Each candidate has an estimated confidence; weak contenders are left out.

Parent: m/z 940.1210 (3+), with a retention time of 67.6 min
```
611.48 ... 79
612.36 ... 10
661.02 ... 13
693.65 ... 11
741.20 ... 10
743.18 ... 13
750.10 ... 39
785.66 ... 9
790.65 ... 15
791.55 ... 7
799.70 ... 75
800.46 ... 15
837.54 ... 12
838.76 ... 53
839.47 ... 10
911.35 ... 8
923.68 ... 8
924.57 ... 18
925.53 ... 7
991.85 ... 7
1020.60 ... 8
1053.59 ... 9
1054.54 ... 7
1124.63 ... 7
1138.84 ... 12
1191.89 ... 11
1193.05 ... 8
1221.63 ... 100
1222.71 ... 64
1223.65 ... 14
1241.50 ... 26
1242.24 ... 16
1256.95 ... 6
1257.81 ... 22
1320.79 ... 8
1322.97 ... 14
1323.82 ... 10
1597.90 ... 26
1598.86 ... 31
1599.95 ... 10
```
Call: ADSGVIGGDLSHEFLVPAESGEDVVYR (prob. 99%)
Chemical formula: C123H188N32O44; Precursor error: -1.6 ppm; Explained intensity: 63%; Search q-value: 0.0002; Measured neutral mass: 2817.341 Da
Labelled peaks:
```
611.48 ... 79 (?)
612.36 ... 10 (?)
661.02 ... 13 (y12 2+)
693.65 ... 11 (b14 2+)
741.20 ... 10 (b15-H2O 2+)
743.18 ... 13 (?)
750.10 ... 39 (b15 2+)
785.66 ... 9 (?)
790.65 ... 15 (b16-H2O 2+)
791.55 ... 7 (?)
799.70 ... 75 (b16 2+)
800.46 ... 15 (?)
837.54 ... 12 (y7)
838.76 ... 53 (?)
839.47 ... 10 (?)
911.35 ... 8 (?)
923.68 ... 8 (?)
924.57 ... 18 (y8)
925.53 ... 7 (y8 isotope)
991.85 ... 7 (b20 2+)
1020.60 ... 8 (?)
1053.59 ... 9 (y9)
1054.54 ... 7 (y9 isotope)
1124.63 ... 7 (y10)
1138.84 ... 12 (y21 2+)
1191.89 ... 11 (b24 2+)
1193.05 ... 8 (?)
1221.63 ... 100 (y11)
1222.71 ... 64 (y11 isotope)
1223.65 ... 14 (?)
1241.50 ... 26 (b25 2+)
1242.24 ... 16 (?)
1256.95 ... 6 (?)
1257.81 ... 22 (?)
1320.79 ... 8 (y12)
1322.97 ... 14 (b26 2+)
1323.82 ... 10 (?)
1597.90 ... 26 (b16)
1598.86 ... 31 (b16 isotope)
1599.95 ... 10 (?)
```

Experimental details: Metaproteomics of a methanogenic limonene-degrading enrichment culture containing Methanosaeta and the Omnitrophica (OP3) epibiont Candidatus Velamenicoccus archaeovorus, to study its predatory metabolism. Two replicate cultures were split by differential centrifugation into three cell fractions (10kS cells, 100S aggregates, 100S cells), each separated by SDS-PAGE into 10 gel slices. The sample: run type: fraction series; organism: Methanosaeta and Candidatus Velamenicoccus archaeovorus (enrichment culture); material: cells; medium: methanogenic medium with limonene as carbon source; extract: 10 000 S pellet (10kS cells); fraction: gel slice 01. Proteolysis: trypsin. Peptides were fragmented with CID and the spectra were recorded on LTQ Orbitrap Velos. Fragment tolerance: 0.5 m/z.